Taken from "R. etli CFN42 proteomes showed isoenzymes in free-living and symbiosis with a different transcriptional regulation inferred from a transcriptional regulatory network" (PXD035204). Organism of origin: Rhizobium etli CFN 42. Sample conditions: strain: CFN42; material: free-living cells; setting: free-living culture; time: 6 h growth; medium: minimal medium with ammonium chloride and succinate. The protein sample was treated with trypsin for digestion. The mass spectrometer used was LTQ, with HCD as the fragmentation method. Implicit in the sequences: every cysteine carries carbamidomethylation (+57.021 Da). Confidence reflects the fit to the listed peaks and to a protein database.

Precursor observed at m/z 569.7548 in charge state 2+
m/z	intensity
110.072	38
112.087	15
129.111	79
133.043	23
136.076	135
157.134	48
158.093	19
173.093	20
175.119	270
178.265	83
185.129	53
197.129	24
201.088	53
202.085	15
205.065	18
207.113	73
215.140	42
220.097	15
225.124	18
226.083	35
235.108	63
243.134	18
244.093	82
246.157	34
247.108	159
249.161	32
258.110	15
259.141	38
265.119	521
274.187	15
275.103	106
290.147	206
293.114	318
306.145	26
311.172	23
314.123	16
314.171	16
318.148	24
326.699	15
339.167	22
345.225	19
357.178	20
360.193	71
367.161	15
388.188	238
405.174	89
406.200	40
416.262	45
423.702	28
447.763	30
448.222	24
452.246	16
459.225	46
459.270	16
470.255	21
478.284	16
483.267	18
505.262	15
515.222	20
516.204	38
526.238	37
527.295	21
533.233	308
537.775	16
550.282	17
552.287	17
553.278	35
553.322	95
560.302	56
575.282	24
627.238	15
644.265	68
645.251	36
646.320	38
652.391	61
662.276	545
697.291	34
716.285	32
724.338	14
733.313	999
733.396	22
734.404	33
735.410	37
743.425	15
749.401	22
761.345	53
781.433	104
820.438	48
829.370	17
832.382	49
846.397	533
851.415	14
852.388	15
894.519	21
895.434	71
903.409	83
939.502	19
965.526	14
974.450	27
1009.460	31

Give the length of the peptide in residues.
9 residues in total.

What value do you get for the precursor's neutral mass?
Neutral mass: 1137.495 Da; formula: (m/z − 1.00728) × 2.

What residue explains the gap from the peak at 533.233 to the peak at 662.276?
A difference of 129.043 is observed; it matches glutamate (E), residue mass 129.043.

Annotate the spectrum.
112.087 -> Imm-R-NH3, 136.076 -> Imm-Y, 157.134 -> int. LA-CO, 158.093 -> y1-NH3+, 173.093 -> int. AE-CO, 175.119 -> y1+, 185.129 -> int. LA, 201.088 -> int. AE, 244.093 -> int. QD, 258.110 -> int. EQ, 265.119 -> a2+, 275.103 -> b2-H2O+, 290.147 -> y2+, 293.114 -> b2+, 314.171 -> int. LAE, 367.161 -> y6++, 388.188 -> b3-H2O+, 405.174 -> y3+, 406.200 -> b3+, 423.702 -> y7++, 459.225 -> b4-H2O+, 515.222 -> y4-H2O+, 516.204 -> y4-NH3+, 533.233 -> y4+, 644.265 -> y5-H2O+, 645.251 -> y5-NH3+, 662.276 -> y5+, 716.285 -> y6-NH3+, 733.313 -> y6+, 829.370 -> y7-NH3+, 846.397 -> y7+, 1009.460 -> y8+

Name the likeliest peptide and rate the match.
- EYLAEQDDR, near certain
Probably co-isolated: YAAADAAEEAR, charge 2, m/z 569.26; its peaks: 235.108 -> b2+, 246.157 -> y2+, 306.145 -> b3+, 575.282 -> y5+, 646.320 -> y6+, 761.345 -> y7+, 832.382 -> y8+, 974.450 -> y10+